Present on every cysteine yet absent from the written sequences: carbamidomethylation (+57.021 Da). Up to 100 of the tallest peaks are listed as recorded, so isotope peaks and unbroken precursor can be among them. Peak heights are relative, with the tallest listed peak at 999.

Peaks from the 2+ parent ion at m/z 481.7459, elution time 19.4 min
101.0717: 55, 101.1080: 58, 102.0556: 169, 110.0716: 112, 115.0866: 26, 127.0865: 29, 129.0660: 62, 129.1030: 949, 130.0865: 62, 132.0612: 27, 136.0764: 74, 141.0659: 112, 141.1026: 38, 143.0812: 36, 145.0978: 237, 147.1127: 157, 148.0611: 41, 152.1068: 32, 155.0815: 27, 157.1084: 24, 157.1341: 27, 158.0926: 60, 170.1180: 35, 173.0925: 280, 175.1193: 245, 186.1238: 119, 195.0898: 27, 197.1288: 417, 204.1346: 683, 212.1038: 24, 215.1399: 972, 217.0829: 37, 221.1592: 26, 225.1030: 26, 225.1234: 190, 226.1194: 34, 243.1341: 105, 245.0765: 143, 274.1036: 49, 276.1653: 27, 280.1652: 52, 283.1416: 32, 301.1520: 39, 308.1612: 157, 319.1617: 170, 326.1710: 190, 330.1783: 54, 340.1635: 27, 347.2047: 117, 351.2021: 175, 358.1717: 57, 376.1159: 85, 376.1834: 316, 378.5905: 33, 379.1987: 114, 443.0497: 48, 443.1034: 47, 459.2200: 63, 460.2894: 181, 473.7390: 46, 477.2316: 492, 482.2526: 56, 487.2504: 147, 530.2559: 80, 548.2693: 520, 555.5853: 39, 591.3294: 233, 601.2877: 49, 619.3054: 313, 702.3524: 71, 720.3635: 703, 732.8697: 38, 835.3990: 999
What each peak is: 147.1127 y1 +K, 204.1346 y2 +G, 319.1617 y3 +D, 376.1834 y4 +G, 477.2316 y5 +T, 548.2693 y6 +A, 619.3054 y7 +A, 243.1341 b2 +EL, 129.1030 y1-H2O, 130.0865 y1-NH3, 186.1238 y2-H2O, 301.1520 y3-H2O, 358.1717 y4-H2O, 459.2200 y5-H2O, 530.2559 y6-H2O, 225.1234 b2-H2O, 326.1710 b3-H2O, 102.0556 a1, 215.1399 a2, 115.0866 internal AA-CO, 143.0812 internal AA, 145.0978 internal TA-CO, 155.0815 internal TA-H2O, 173.0925 internal TA, 274.1036 internal TGD, 101.1080 imm. K
Rank 1: ELTAATGDGK
Posterior probability: 99%
Alternatives: none
PTMs: none
Intensity explained: 55%
Bond coverage: 8 of 9
From protein: Methyl-accepting chemotaxis protein (HMPREF9195_00247, A0AA87NN39)
Residues the ladder does not order: E1-L2
Further peaks fit a co-eluting peptide: KDEMIATR (2+, m/z 482.25): 175.1193 y1, 276.1653 y2, 347.2047 y3, 460.2894 y4, 591.3294 y5, 835.3990 y7

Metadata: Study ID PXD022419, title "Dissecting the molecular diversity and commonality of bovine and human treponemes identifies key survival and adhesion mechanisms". Conditions of this sample: organism: Treponema sp. T19; material: cell pellet. Digestion protease: trypsin. Spectra were acquired on Q Exactive.